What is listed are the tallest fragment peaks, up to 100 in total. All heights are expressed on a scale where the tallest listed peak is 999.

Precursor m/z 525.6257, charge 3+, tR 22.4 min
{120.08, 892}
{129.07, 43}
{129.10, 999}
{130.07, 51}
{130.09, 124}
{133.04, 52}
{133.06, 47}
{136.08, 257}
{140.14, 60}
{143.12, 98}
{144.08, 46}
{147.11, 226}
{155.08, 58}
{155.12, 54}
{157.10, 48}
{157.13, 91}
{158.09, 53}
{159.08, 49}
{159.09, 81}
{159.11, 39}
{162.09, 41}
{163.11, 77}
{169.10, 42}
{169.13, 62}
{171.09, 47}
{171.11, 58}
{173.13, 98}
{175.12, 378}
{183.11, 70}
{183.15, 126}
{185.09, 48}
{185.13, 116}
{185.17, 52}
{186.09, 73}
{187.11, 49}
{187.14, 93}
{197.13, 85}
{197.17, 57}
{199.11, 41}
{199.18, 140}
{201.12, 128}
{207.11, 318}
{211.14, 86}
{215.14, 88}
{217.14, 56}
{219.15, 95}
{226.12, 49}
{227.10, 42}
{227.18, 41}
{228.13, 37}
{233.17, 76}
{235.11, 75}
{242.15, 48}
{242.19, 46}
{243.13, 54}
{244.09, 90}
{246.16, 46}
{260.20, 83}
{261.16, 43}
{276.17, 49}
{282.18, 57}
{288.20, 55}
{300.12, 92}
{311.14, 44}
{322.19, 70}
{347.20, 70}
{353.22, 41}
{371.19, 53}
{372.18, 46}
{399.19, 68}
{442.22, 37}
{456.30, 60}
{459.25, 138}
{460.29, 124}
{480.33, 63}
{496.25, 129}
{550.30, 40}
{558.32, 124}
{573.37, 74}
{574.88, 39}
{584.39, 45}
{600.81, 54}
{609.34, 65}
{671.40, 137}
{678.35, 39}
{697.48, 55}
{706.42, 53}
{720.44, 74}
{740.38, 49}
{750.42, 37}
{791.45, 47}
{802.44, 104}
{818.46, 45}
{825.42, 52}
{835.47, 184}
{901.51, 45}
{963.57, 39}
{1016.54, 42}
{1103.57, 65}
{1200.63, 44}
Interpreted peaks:
y1 175.12
y2 322.19
y3 459.25
y4 558.32
y5 671.40
y6 802.44
y7 901.51
y8 1016.54
y9 1103.57
y10 1200.63
y10 2+ 600.81
y1-NH3 158.09
y3-NH3 442.22
b4-NH3 2+ 228.13
b10-NH3 2+ 550.30
a2 219.15
internal PSD 300.12
internal PSDV 399.19
imm F 120.08
Peptide candidates:
- VFKPSDVMLVHFR	0.99
Chemical formula: C74H115N19O17S
Calculated monoisotopic mass: 1573.8439 Da
Explained intensity: 27%
Bonds covered: 10 of 12
Protein: Ataxin-2-like protein (ATXN2L, Q8WWM7)
Termini: one end was not made by the enzyme
Order taken from the database: V1-K3

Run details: Sample organism: Homo sapiens. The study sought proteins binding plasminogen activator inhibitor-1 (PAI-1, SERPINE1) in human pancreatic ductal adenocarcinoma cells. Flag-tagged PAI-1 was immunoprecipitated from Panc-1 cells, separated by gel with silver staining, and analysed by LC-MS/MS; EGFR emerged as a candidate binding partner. Conditions of this sample: strain: Panc-1; material: pancreatic ductal adenocarcinoma cells; treatment: pull-down with bait Flag-PAI-1; extract: anti-Flag immunoprecipitate. The digest was prepared with trypsin. Note that the data were acquired on Q Exactive Plus with HCD fragmentation.